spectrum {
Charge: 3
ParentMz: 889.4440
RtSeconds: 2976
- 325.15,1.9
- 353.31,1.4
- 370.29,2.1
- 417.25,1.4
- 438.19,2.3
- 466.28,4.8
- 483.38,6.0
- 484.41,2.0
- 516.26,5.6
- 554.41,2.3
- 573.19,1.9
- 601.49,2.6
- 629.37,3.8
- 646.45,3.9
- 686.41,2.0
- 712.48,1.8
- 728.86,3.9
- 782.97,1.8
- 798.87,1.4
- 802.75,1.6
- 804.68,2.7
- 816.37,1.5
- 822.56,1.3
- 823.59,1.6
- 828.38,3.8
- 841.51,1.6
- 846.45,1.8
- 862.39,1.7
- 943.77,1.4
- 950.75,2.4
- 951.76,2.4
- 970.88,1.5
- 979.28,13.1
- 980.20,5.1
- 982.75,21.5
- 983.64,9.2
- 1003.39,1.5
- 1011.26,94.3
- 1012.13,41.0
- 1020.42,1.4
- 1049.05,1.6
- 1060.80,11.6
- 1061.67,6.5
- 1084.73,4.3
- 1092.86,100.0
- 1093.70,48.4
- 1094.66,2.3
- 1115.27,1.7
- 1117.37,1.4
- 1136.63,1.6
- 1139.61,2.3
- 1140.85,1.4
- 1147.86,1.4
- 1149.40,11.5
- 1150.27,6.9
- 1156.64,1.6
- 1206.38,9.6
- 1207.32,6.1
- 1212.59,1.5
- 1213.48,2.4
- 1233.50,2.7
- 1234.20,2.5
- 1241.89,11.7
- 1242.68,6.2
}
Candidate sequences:
#1 AIANLYGPLM(ox)ALNHM(ox)VQQDYFPK	90%
Formula: C121H184N30O34S2; Precursor mass error: +2.6 ppm; Share of listed intensity explained: 59%; Bonds covered: 8 of 22; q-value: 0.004; Protein: Ran GTPase-activating protein 1 (RANGAP1, P46060); Stretches of unproven order: A1-I2, P8-M10, A11-D19, Y20-K23
Annotated peaks:
370.29 b4
466.28 b5-NH3
483.38 b5
484.41 b5 isotope
554.41 y4
629.37 b6-NH3
646.45 b6
686.41 b7-NH3
728.86 y18+++
828.38 y21+++
982.75 y16++
1011.26 y17++
1060.80 b10
1061.67 b10 isotope
1092.86 y18++
1149.40 y19++
1206.38 y20++
1241.89 y21++

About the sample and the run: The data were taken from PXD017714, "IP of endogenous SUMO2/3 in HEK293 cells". Derived from Homo sapiens. Sample conditions: strain: HEK293 Flp-In T-REx; material: cells; genotype: tetracycline-inducible BirA*-glucocorticoid receptor (wild type GR); treatment: vehicle (ethanol); time: 2 h; temperature: 37 °C (no heat shock); extract: SUMO2/3 immunoprecipitation. Protease for the digest: trypsin. Precursors were fragmented using CID; instrument: LTQ Orbitrap Elite. MS2 resolution: low (0.5 m/z tolerance).